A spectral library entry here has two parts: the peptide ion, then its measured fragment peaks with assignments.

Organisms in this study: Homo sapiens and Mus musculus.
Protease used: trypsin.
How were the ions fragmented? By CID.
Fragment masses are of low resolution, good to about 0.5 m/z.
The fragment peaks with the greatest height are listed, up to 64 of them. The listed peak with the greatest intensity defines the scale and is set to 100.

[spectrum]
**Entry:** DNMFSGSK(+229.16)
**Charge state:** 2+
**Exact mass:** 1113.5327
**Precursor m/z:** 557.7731
n,m/z,intensidad,asignación
1,185.1,2,
2,212.1,3,b2-H2O
3,230.1,21,b2
4,333.1,5,a3
5,343.1,2,b3-H2O
6,361.1,28,b3
7,361.9,2,
8,376.3,34,y1
9,377.6,4,
10,414.2,2,
11,434.3,4,
12,443.3,16,y6^2
13,445.4,2,
14,451.9,2,
15,463.3,27,y2
16,480.2,9,a4
17,484.8,2,
18,490.2,2,b4-H2O
19,491.2,6,
20,500.5,2,
21,502.3,3,y3-H2O
22,508.2,52,b4
23,509.0,5,b4 M+1
24,519.2,2,
25,520.4,58,y3
26,521.5,3,y3 M+1
27,524.6,2,
28,528.2,2,
29,530.8,2,
30,531.4,3,
31,539.7,11,
32,540.3,10,
33,542.2,2,
34,546.8,5,
35,548.1,2,
36,548.9,67,precursor-H2O^2
37,550.3,6,
38,551.4,2,
39,577.3,8,b5-H2O
40,578.2,9,b5-NH3
41,589.4,5,y4-H2O
42,594.4,2,
43,595.1,20,b5
44,596.3,3,b5 M+1
45,607.3,100,y4
46,608.3,6,y4 M+1
47,617.3,2,
48,634.2,4,b6-H2O
49,635.2,3,
50,652.3,9,b6
51,685.7,2,
52,690.7,11,
53,691.9,4,
54,701.5,3,
55,704.1,4,
56,721.2,2,b7-H2O
57,722.2,8,b7-NH3
58,735.5,2,
59,736.3,3,y5-H2O
60,739.2,12,b7
61,754.4,49,y5
62,755.3,4,y5 M+1
63,885.6,6,y6
64,956.9,3,
P(correct): 0.99

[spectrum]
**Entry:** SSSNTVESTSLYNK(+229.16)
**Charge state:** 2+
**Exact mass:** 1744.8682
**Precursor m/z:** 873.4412
n,m/z,intensidad,asignación
1,376.3,15,y1 or b4
2,424.1,3,
3,441.2,5,
4,459.1,5,b5-H2O
5,473.3,3,y2-NH3
6,477.2,3,b5
7,490.4,42,y2
8,522.1,4,
9,523.3,3,
10,531.3,4,
11,540.2,11,
12,541.3,5,
13,558.4,33,b6-H2O
14,576.3,5,b6
15,600.3,5,
16,635.5,4,
17,652.4,11,
18,653.4,79,y3
19,654.4,5,y3 M+1
20,660.3,3,
21,669.2,12,
22,670.3,4,
23,687.3,7,b7-H2O
24,688.3,12,b7-NH3
25,705.2,8,b7
26,766.5,37,y4
27,768.6,6,
28,774.3,6,b8-H2O
29,775.2,3,b8-H2O M+1
30,777.6,4,
31,786.5,4,y12^2
32,792.3,7,b8
33,837.8,14,
34,839.3,5,
35,840.2,5,
36,842.2,6,
37,846.6,25,
38,851.0,4,
39,853.4,65,y5
40,854.5,3,y5 M+1
41,855.6,50,
42,857.4,5,
43,864.6,12,precursor-H2O^2
44,893.2,6,
45,926.5,3,
46,944.3,11,
47,954.6,29,y6
48,962.4,8,b10-H2O
49,1005.6,10,
50,1039.4,12,
51,1041.6,84,y7
52,1057.6,22,
53,1059.1,4,
54,1075.6,23,b11-H2O
55,1093.5,7,b11
56,1134.7,3,
57,1152.6,8,y8-H2O
58,1170.8,100,y8
59,1220.6,6,
60,1238.5,12,b12-H2O
61,1240.1,4,
62,1256.6,17,b12
63,1269.7,18,y9
64,1370.8,13,y10
P(correct): 0.99

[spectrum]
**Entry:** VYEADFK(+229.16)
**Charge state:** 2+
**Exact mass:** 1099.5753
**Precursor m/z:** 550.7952
n,m/z,intensidad,asignación
1,230.2,2,
2,235.1,28,a2
3,263.2,50,b2
4,264.2,4,
5,285.2,3,
6,293.0,5,
7,332.0,5,
8,345.7,3,
9,364.2,4,a3
10,375.7,8,
11,376.3,100,y1
12,377.3,4,y1 M+1
13,392.2,25,b3
14,395.7,5,
15,409.6,23,
16,410.5,11,
17,415.2,2,
18,417.2,5,
19,419.8,18,y5^2
20,435.2,6,
21,445.1,3,
22,452.4,6,
23,463.3,35,b4
24,466.4,21,
25,471.9,8,
26,477.4,10,
27,479.3,4,
28,480.8,2,
29,484.5,3,
30,501.3,15,y6^2
31,505.5,3,
32,515.4,3,
33,518.9,11,
34,523.2,68,y2
35,523.8,7,
36,524.5,4,
37,530.9,17,
38,532.4,3,
39,533.2,3,
40,539.1,10,
41,542.0,33,precursor-H2O^2
42,545.0,24,
43,560.4,4,b5-H2O
44,577.7,3,
45,578.3,32,b5
46,579.5,4,b5 M+1
47,587.5,10,
48,590.3,10,
49,628.9,7,
50,637.8,8,
51,638.5,73,y3
52,690.2,6,
53,691.2,3,
54,701.7,3,
55,707.4,9,b6-H2O
56,709.4,76,y4
57,710.7,2,
58,719.3,13,
59,720.5,6,
60,725.2,42,b6
61,817.2,3,
62,820.5,3,y5-H2O
63,832.3,8,
64,838.4,83,y5
P(correct): 0.99